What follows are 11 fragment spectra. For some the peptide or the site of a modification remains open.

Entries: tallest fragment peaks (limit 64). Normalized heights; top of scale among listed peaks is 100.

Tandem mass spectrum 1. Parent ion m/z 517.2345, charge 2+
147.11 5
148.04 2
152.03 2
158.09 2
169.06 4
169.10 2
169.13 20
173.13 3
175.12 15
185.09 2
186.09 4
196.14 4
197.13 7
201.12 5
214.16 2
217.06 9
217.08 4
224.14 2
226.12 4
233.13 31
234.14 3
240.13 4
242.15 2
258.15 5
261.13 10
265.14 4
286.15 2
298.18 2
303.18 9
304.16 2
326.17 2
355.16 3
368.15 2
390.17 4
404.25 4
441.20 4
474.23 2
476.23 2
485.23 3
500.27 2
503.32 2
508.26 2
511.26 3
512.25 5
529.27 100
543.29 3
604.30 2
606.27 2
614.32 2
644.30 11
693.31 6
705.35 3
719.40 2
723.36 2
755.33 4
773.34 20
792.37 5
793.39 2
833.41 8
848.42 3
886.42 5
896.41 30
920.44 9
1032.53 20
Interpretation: M(ox)LEDPQER
Confidence: 0.99
Matched intensity: 53%
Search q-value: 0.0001
Peak assignments: 175.12 is y1 | 304.16 is y2 | 529.27 is y4 | 265.14 is y4²⁺ | 644.30 is y5 | 773.34 is y6 | 886.42 is y7 | 261.13 is b2 | 390.17 is b3 | 158.09 is y1-NH3 | 286.15 is y2-H2O | 511.26 is y4-H2O | 512.25 is y4-NH3 | 755.33 is y6-H2O | 197.13 is b2-CH4SO | 326.17 is b3-CH4SO | 441.20 is b4-CH4SO | 233.13 is a2 | 485.23 is p-CH4SO²⁺ | 226.12 is internal PQ | 355.16 is internal PQE

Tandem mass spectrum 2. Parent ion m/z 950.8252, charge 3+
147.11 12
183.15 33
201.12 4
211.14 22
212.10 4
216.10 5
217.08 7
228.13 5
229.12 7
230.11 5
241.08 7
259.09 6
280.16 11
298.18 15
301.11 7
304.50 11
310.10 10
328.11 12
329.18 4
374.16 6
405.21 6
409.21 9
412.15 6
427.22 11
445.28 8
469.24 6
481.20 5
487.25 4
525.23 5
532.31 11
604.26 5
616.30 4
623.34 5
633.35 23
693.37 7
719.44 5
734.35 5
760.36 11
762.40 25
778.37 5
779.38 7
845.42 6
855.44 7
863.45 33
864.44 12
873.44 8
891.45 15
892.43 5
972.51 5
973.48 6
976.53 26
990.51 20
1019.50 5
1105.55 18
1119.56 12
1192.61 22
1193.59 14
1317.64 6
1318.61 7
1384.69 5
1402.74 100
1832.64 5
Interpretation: LGSTQSGFLVEESLPLSELTETSNALK
Confidence: 0.99
Matched intensity: 74%
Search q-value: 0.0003
Peak assignments: 147.11 is y1 | 445.28 is y4 | 532.31 is y5 | 633.35 is y6 | 762.40 is y7 | 863.45 is y8 | 976.53 is y9 | 1192.61 is y11 | 1402.74 is y13 | 487.25 is b5 | 778.37 is b8 | 891.45 is b9 | 990.51 is b10 | 1119.56 is b11 | 845.42 is y8-H2O | 693.37 is y13-NH3²⁺ | 469.24 is b5-H2O | 760.36 is b8-H2O | 873.44 is b9-H2O | 972.51 is b10-H2O | 973.48 is b10-NH3 | 1317.64 is b13-H2O | 1318.61 is b13-NH3 | 183.15 is internal LP-CO | 201.12 is internal SL | 211.14 is internal LP | 212.10 is internal TQ-H2O | 216.10 is internal QS | 217.08 is internal ES | 229.12 is internal VE | 230.11 is internal TQ | 241.08 is internal EE-H2O | 259.09 is internal EE | 280.16 is internal SLP-H2O | 298.18 is internal SLP | 374.16 is internal GSTQ | 427.22 is internal ESLP

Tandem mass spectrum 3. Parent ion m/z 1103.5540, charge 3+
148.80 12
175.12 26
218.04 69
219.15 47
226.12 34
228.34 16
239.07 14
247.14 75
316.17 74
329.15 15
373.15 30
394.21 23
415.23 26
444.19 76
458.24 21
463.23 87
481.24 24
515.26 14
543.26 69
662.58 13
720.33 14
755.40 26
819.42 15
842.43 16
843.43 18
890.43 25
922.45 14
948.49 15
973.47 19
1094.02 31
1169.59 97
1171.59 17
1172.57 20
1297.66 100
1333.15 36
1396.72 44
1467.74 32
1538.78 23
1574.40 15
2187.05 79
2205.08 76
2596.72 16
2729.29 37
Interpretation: FVFSVPQM(ox)AVPEGDLHAAVGAPVMSPLSPGER
Confidence: 0.90
Matched intensity: 65%
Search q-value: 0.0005
Peak assignments: 175.12 is y1 | 458.24 is y4 | 755.40 is y7 | 842.43 is y8 | 973.47 is y9 | 1169.59 is y11 | 1297.66 is y13 | 1396.72 is y14 | 1467.74 is y15 | 1538.78 is y16 | 2187.05 is y22 | 2729.29 is y27 | 247.14 is b2 | 394.21 is b3 | 481.24 is b4 | 463.23 is b4-H2O | 219.15 is a2 | 226.12 is internal PQ | 373.15 is internal PQM(ox) | 444.19 is internal PQM(ox)A | 543.26 is internal PQM(ox)AV | 843.43 is y8+i

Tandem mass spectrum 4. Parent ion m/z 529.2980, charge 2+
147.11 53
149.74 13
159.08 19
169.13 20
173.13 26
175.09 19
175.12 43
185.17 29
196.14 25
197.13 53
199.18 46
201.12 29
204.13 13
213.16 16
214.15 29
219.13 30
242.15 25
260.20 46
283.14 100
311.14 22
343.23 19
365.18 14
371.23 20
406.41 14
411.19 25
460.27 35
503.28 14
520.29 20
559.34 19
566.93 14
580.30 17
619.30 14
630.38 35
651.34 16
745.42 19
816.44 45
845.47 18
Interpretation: QLADAVAELK
Confidence: 0.99
Matched intensity: 40%
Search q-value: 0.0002
Peak assignments: 147.11 is y1 | 260.20 is y2 | 460.27 is y4 | 559.34 is y5 | 630.38 is y6 | 745.42 is y7 | 816.44 is y8 | 242.15 is b2 | 371.23 is y3-H2O | 411.19 is b4-NH3 | 580.30 is b6-H2O | 651.34 is b7-H2O | 214.15 is a2 | 520.29 is p-H2O²⁺

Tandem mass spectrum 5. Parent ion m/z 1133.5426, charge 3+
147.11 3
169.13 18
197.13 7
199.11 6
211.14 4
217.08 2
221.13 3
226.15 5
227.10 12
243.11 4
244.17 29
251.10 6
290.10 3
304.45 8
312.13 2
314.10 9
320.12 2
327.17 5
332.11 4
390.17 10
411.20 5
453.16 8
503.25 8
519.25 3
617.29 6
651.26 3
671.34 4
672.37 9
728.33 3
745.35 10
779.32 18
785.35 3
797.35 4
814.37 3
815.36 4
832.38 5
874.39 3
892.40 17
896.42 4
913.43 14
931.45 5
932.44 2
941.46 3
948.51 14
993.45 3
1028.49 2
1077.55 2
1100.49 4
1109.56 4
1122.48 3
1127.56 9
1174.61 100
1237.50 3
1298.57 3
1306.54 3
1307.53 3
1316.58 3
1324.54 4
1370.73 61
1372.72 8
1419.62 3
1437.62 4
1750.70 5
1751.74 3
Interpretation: YSSDPTGALTEDSIDDTFLPVPEYINQSVPK
Confidence: 0.99
Matched intensity: 79%
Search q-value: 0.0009
Peak assignments: 147.11 is y1 | 244.17 is y2 | 672.37 is y6 | 948.51 is y8 | 1077.55 is y9 | 1174.61 is y10 | 1370.73 is y12 | 251.10 is b2 | 453.16 is b4 | 651.26 is b6 | 779.32 is b8 | 892.40 is b9 | 993.45 is b10 | 1122.48 is b11 | 1324.54 is b13 | 1437.62 is b14 | 226.15 is y2-H2O | 320.12 is b3-H2O | 874.39 is b9-H2O | 1306.54 is b13-H2O | 1419.62 is b14-H2O | 1750.70 is b17-H2O | 169.13 is internal PV-CO | 197.13 is internal PV | 199.11 is internal PT | 211.14 is internal LP | 217.08 is internal DT | 227.10 is internal PE | 243.11 is internal NQ | 290.10 is internal SSD | 314.10 is internal EDS-H2O | 327.17 is internal PTGA | 332.11 is internal EDS | 390.17 is internal PEY | 503.25 is internal PEYI | 519.25 is internal YINQ | 617.29 is internal PEYIN | 745.35 is internal PEYINQ

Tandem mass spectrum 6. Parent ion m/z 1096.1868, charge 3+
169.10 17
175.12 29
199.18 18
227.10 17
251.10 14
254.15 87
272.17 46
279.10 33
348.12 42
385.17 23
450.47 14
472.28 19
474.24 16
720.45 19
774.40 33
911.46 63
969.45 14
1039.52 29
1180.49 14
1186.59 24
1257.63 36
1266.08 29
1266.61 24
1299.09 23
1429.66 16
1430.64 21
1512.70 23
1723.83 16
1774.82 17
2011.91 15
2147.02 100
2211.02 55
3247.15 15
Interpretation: GTLIGYSPEGTPLYNFM(ox)GDAFQHSSQSIPR
Confidence: 0.90
Matched intensity: 65%
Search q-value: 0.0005
Peak assignments: 175.12 is y1 | 272.17 is y2 | 472.28 is y4 | 774.40 is y7 | 911.46 is y8 | 1039.52 is y9 | 1186.59 is y10 | 1257.63 is y11 | 1429.66 is y13 | 2211.02 is y19 | 1512.70 is y14-CH4SO | 2147.02 is y19-CH4SO | 254.15 is b3-H2O | 2011.91 is b19-H2O | 227.10 is internal PE | 251.10 is internal YS | 385.17 is internal PEGT

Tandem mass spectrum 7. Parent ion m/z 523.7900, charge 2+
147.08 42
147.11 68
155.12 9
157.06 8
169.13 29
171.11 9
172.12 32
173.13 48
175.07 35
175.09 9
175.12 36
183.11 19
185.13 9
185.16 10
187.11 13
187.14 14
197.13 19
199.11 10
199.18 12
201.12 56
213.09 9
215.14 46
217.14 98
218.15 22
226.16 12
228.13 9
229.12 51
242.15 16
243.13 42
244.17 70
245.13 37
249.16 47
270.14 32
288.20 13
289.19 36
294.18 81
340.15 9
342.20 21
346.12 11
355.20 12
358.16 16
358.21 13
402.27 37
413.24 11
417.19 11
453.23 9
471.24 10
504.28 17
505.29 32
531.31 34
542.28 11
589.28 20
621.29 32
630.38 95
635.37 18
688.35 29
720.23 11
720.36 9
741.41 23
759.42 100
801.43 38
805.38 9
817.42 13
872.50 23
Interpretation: SSLEVELAAK
Confidence: 0.99
Matched intensity: 39%
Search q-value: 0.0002
Peak assignments: 147.11 is y1 | 218.15 is y2 | 289.19 is y3 | 402.27 is y4 | 531.31 is y5 | 630.38 is y6 | 759.42 is y7 | 872.50 is y8 | 175.07 is b2 | 417.19 is b4 | 201.12 is y2-NH3 | 741.41 is y7-H2O | 157.06 is b2-H2O | 270.14 is b3-H2O | 147.08 is a2 | 340.15 is internal EVE-H2O | 342.20 is internal LEV | 358.16 is internal EVE | 413.24 is internal VELA | 471.24 is internal LEVE

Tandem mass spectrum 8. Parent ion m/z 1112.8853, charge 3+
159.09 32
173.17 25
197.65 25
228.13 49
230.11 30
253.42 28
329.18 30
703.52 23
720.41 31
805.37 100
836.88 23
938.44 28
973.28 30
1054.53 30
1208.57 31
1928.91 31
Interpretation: QVVEEIFHPERPDSVDIEHM(ox)SSGLTDLLK
Confidence: 0.60
Peak assignments: 938.44 is y17²⁺ | 228.13 is b2 | 1208.57 is b10

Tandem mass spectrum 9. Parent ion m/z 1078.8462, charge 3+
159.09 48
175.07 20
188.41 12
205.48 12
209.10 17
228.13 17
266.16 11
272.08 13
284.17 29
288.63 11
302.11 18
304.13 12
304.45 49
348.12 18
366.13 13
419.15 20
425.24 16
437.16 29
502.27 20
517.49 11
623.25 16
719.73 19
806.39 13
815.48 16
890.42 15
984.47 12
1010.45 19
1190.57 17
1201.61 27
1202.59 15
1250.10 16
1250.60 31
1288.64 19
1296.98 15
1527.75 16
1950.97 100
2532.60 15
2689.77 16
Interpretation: SSFDWLTGSSTDPLVDHTSPSSDSLLFAHK
Confidence: 0.90
Matched intensity: 57%
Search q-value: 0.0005
Peak assignments: 284.17 is y2 | 502.27 is y4 | 815.48 is y7 | 1201.61 is y11 | 1288.64 is y12 | 1950.97 is y18 | 1250.10 is y24²⁺ | 175.07 is b2 | 437.16 is b4 | 623.25 is b5 | 266.16 is y2-H2O | 1190.57 is y23-H2O²⁺ | 304.13 is b3-H2O | 419.15 is b4-H2O | 209.10 is internal AH | 302.11 is internal DW | 425.24 is internal DPLV | 159.09 is Imm-W

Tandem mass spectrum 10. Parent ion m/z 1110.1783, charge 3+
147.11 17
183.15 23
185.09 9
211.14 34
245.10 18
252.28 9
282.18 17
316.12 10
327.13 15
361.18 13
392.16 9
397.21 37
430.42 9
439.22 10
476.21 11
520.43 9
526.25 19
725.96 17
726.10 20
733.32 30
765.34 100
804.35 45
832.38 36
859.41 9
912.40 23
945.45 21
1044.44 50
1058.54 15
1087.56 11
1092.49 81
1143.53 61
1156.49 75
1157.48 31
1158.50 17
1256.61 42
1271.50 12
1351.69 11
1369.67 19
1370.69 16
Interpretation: DPVPSGFSAGEVLIPLADEYDPM(ox)FPNDYEK
Confidence: 0.90
Matched intensity: 60%
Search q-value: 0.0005
Peak assignments: 147.11 is y1 | 765.34 is y6 | 912.40 is y7 | 1156.49 is y9 | 1143.53 is b12 | 1256.61 is b13 | 1092.49 is y9-CH4SO | 1351.69 is b14-H2O | 185.09 is a2 | 183.15 is internal IP-CO | 211.14 is internal IP | 245.10 is internal PM(ox) | 282.18 is internal PLA | 327.13 is internal PND | 392.16 is internal PM(ox)F | 397.21 is internal PLAD | 476.21 is internal PSGFS | 526.25 is internal PLADE

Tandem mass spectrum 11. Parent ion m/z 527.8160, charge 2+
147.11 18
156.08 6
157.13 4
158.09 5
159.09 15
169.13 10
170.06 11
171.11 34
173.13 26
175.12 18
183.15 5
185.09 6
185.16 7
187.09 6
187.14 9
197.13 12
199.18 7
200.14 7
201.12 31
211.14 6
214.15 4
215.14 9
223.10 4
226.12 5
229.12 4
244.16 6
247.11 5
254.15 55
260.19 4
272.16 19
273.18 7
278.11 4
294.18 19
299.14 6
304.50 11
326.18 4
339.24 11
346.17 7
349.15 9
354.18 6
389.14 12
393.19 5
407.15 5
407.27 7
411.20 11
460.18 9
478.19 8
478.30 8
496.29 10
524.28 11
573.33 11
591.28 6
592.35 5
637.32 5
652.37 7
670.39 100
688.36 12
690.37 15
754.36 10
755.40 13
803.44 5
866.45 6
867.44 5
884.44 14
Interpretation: GLTLPGAGAGIK
Confidence: 0.99
Matched intensity: 37%
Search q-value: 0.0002
Peak assignments: 147.11 is y1 | 260.19 is y2 | 573.33 is y7 | 670.39 is y8 | 171.11 is b2 | 272.16 is b3 | 254.15 is b3-H2O | 592.35 is b7-H2O | 244.16 is a3 | 226.12 is internal PGA | 354.18 is internal PGAGA | 411.20 is internal PGAGAG

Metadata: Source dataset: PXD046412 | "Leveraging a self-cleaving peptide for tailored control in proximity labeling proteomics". The origin of the sample is Homo sapiens. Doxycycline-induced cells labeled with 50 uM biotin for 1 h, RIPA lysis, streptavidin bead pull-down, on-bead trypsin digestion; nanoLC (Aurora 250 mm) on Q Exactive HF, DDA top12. For digestion, trypsin was used. The mass spectrometer was Q Exactive HF. Fragments with a clear isotope pattern were recalculated as singly charged ions.